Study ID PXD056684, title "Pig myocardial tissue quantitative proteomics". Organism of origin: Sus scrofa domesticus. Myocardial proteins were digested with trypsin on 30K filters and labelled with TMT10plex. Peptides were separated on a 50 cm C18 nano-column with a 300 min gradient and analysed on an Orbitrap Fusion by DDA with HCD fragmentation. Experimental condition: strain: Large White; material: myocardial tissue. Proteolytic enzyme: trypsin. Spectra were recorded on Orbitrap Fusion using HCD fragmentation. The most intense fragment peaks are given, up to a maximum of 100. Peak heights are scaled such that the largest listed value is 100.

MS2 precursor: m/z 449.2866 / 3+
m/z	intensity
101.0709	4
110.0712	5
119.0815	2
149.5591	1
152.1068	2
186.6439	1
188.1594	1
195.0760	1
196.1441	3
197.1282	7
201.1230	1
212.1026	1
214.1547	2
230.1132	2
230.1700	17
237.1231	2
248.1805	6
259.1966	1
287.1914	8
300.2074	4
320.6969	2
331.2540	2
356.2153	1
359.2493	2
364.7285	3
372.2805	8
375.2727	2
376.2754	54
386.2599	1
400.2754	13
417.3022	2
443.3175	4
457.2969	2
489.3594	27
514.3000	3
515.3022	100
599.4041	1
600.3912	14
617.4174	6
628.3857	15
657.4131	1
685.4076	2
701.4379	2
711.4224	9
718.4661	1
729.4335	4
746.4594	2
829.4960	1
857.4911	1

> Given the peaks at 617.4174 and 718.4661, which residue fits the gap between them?
Gap of 101.0487 observed, consistent with residue mass 101.0477 for threonine (T).

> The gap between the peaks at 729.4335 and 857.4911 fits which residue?
A gap of 128.0576 fits glutamine (Q), residue mass 128.0586.

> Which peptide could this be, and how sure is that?
  [TMT6plex]-GIDLTQIK[TMT6plex] (99%)

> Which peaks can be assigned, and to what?
101.0709 is immonium Q, 212.1026 is internal-TQ-18, 230.1132 is internal-TQ, 230.1700 is tag ion, 259.1966 is a1, 287.1914 is b1, 359.2493 is y1-17, 372.2805 is a2, 376.2754 is y1, 400.2754 is b2, 489.3594 is y2, 515.3022 is b3, 599.4041 is y3-18, 600.3912 is y3-17, 617.4174 is y3, 628.3857 is b4, 701.4379 is y4-17, 711.4224 is b5-18, 718.4661 is y4, 729.4335 is b5, 829.4960 is a6, 857.4911 is b6

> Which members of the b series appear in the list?
b1, b2, b3, b4, b5 and b6.

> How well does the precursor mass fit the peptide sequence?
Calculated m/z: 449.2867; error: -0.2 ppm.